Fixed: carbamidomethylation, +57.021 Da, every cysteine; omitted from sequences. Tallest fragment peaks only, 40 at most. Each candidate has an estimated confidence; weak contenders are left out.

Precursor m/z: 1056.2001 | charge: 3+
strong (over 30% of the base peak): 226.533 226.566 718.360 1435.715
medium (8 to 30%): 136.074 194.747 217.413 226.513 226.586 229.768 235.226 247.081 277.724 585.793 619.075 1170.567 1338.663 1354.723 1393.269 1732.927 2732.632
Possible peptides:
1) LSSLASCLHNSLATLYPPAPLAEEEQQAR (60%)
2) another sequence or form (40%)
Peak labels:
mz,ion
718.360,y13(2+)
1435.715,y13
1170.567,b11
1338.663,y12
136.074,Y immonium

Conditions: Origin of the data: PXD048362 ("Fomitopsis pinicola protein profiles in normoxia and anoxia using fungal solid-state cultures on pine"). Organism: Fomitopsis pinicola. The proteins were cleaved with trypsin. The measurements were made on Orbitrap Exploris 480.